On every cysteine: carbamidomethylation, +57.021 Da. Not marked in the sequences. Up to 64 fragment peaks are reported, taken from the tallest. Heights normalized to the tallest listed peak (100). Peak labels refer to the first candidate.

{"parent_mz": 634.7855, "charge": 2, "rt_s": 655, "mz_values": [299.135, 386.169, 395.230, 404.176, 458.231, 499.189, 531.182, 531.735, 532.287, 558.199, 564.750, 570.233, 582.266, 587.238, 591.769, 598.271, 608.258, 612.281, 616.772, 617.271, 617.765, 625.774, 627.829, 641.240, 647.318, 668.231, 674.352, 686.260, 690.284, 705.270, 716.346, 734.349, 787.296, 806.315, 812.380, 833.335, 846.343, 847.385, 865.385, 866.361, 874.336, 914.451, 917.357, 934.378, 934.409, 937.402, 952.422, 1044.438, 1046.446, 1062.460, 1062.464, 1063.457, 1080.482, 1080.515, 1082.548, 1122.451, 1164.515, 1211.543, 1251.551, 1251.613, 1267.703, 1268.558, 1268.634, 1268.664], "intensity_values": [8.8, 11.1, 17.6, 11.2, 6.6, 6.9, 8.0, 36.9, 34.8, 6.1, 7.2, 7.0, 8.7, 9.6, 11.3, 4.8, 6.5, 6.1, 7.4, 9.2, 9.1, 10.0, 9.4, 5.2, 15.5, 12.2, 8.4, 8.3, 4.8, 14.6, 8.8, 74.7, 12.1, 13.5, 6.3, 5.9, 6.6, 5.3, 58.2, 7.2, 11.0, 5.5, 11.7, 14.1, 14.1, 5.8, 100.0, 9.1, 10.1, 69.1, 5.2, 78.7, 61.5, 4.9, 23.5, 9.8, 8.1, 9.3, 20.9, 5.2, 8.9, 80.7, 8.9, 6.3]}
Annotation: 395.230 y3+; 532.287 y4+; 647.318 y5+; 734.349 y6+; 865.385 y7+; 952.422 y8+; 1080.482 y9+; 404.176 b4+; 874.336 b8+; 1122.451 b10+; 716.346 y6-H2O+; 847.385 y7-H2O+; 934.409 y8-H2O+; 1062.464 y9-H2O+; 1063.457 y9-NH3+; 531.735 y9-H2O++; 1164.515 y10-NH3+; 582.266 y10-H2O++; 299.135 b3-H2O+; 386.169 b4-H2O+; 846.343 a8+; 625.774 p-H2O++; 1268.558 p+
Assignment: STQSMSDHFTK
Probability: 0.99
Modified residues: none
Backbone bonds with an ion: 8 of 10
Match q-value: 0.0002
Precursor neutral mass: 1267.556 Da
Order not shown by the fragments: S1-T2, F9-T10

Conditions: The sample analysed here came from Adineta vaga. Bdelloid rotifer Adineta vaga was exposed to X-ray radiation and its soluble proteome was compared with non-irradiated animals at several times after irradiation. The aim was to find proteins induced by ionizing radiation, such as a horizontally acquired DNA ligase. The sample: material: whole animal soluble protein extract. Protein digestion was performed with trypsin. Acquisition was done on timsTOF Pro.